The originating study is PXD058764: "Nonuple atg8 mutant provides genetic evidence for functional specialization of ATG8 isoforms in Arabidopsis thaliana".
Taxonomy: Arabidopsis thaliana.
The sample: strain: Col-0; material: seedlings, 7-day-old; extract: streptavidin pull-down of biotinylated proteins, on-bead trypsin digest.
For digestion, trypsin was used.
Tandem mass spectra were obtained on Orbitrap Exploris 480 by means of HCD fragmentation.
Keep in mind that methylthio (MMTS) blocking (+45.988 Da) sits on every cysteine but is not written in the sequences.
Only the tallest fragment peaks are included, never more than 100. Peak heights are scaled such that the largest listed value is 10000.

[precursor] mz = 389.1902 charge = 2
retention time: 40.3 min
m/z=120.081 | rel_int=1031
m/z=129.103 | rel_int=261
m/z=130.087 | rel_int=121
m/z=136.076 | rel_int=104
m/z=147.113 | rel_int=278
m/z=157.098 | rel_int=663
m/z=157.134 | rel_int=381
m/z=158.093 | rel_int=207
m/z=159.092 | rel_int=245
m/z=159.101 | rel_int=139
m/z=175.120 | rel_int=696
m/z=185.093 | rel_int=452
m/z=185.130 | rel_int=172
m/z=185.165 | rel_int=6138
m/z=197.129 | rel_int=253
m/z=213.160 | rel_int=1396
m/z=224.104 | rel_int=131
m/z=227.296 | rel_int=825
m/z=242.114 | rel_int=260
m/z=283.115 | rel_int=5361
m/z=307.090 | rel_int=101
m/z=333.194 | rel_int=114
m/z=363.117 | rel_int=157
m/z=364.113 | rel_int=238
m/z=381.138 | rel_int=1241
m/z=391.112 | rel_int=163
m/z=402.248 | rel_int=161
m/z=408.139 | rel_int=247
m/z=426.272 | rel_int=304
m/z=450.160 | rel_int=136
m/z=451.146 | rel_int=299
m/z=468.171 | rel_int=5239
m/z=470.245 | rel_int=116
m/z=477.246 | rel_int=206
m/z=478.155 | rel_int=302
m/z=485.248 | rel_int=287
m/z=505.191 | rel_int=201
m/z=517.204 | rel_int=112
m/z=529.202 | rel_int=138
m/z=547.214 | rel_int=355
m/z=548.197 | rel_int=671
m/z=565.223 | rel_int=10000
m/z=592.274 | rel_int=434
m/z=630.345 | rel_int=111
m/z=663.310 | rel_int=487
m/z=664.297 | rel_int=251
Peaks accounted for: [(157.098, "internal-PS-28"), (158.093, "y1-17"), (175.120, "y1"), (185.093, "internal-PS"), (185.165, "a2"), (197.129, "internal-VP"), (213.160, "b2"), (224.104, "internal-PSG-18"), (242.114, "internal-PSG"), (283.115, "y5^2+"), (307.090, "y2-17"), (364.113, "y3-17"), (381.138, "y3"), (391.112, "internal-PSGC"), (450.160, "y4-18"), (451.146, "y4-17"), (468.171, "y4"), (547.214, "y5-18"), (548.197, "y5-17"), (565.223, "y5"), (664.297, "y6")]
Likeliest peptide: IVPSGCR, 0.99
Modified residues: only the fixed ones | Formula: C31H56N10O9S2 | Theoretical neutral mass: 776.3673 Da | Explained intensity: 83% | Bond coverage: 5 of 6 | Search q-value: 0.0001 | Measured neutral mass: 776.366 Da | Order not fixed by the main ion series: G5-C6